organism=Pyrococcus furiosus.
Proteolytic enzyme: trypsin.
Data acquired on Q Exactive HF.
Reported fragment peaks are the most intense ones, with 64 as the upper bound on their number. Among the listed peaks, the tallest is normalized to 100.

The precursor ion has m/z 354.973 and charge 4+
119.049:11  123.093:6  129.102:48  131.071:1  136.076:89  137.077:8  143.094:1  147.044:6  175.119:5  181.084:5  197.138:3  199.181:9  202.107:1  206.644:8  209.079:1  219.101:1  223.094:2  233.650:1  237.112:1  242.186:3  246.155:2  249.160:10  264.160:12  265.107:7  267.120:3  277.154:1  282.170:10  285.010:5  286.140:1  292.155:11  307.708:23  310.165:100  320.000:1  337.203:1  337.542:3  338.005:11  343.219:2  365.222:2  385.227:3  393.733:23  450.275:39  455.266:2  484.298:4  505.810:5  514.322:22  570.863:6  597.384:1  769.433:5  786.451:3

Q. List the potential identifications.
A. {"YLLKIGDLVRAR": "confident"}

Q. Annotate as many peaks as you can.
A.
immonium Y	136.08
y8 2+	450.28
y7 2+	393.73
y5 2+	307.71
y9 2+	514.32
a2	249.16
immonium Y isotope	137.08
y10 2+	570.86
y1	175.12
y7-NH3	769.43
y9-NH3 2+	505.81
y4-NH3	484.30
y7	786.45
y3-NH3	385.23
int LK	242.19
y2	246.16
y6 2+	365.22
y9 3+	343.22
int IGD	286.14
y5-NH3	597.38
b2	277.15

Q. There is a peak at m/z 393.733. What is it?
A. Ion y7 2+ is the peak at m/z 393.733: the last 7 residues (GDLVRAR), charge 2+.

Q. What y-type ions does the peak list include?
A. y1, y2, y5, y6, y7, y8, y9 and y10.